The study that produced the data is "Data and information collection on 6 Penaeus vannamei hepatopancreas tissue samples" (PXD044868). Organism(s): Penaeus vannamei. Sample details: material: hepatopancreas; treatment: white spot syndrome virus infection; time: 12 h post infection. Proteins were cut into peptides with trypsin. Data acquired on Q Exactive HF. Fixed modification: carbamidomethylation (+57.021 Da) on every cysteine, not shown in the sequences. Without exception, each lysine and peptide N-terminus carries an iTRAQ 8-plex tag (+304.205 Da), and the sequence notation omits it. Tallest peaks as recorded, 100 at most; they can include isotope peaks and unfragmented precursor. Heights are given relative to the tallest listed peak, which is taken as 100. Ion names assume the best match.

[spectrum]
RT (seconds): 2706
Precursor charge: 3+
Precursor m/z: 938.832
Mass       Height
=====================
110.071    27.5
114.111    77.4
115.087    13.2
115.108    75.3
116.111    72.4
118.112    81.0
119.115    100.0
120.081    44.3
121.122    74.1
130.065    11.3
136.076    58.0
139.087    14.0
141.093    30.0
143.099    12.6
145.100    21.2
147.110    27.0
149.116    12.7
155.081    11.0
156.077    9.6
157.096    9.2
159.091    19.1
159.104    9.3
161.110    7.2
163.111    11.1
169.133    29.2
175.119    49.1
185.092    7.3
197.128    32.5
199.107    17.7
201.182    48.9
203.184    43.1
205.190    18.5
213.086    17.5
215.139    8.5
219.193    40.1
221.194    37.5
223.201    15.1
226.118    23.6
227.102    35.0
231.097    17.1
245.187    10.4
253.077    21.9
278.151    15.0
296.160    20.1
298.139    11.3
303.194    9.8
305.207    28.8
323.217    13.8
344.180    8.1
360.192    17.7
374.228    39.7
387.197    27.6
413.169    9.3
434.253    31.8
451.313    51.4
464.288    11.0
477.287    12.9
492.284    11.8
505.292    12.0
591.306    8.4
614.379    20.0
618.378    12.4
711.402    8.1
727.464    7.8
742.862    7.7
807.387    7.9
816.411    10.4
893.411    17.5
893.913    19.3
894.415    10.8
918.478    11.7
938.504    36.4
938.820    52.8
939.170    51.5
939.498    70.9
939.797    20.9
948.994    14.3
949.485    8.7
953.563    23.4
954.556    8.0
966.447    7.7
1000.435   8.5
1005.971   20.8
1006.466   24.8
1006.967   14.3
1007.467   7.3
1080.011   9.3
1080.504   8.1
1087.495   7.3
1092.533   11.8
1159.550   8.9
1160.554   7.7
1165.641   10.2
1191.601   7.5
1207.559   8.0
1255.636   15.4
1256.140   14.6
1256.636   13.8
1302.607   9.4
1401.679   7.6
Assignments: 114.11: reporter ion, 115.11: reporter ion, 116.11: reporter ion, 118.11: reporter ion, 119.12: reporter ion, 121.12: reporter ion, 175.12: y1, 387.20: y3, 434.25: b1, 477.29: a2, 505.29: b2, 618.38: b3, 816.41: y8, 918.48: b7, 938.82: precursor^3+, 948.99: y15^2+, 1092.53: y10, 1207.56: y11
Assignment: EALGGADSGLKDFESATGIPN[Deamidated]R
Est. probability: 90%
Could also be: none
Theoretical neutral mass: 2813.4657 Da
Measured neutral mass: 2813.474 Da